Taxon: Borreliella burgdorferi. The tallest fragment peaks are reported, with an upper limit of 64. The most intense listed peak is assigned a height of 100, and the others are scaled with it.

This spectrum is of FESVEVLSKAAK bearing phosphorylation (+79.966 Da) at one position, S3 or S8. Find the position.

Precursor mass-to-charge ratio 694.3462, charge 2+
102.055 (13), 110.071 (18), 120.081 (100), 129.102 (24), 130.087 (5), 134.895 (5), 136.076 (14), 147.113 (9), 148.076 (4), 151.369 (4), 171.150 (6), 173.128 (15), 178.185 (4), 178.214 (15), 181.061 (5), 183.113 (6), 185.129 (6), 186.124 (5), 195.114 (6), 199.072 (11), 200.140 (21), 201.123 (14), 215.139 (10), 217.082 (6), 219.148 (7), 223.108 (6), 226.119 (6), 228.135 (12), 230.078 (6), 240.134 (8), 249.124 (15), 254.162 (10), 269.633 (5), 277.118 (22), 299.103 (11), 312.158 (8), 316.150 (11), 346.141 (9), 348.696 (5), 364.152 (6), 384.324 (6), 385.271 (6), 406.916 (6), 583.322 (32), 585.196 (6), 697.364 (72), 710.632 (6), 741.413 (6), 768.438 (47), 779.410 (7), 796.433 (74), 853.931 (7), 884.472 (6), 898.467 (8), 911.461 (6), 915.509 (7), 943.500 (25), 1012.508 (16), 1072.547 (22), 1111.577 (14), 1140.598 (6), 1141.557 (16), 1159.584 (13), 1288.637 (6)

It is on S8, making the peptide FESVEVLS(+79.97)KAAK. Take b3 at 364.152, y6 at 697.364 and y7 at 796.433: this evidence fits S8 and not S3.

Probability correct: 0.99
Fragment annotation: 147.113 y1; 697.364 y6; 796.433 y7; 1111.577 y10; 277.118 b2; 364.152 b3; 129.102 y1-H2O; 130.087 y1-NH3; 200.140 y2-H2O; 201.123 y2-NH3; 779.410 y7-NH3; 346.141 b3-H2O; 249.124 a2; 199.072 int ES-H2O; 217.082 int ES; 316.150 int ESV; 102.055 Imm-E; 120.081 Imm-F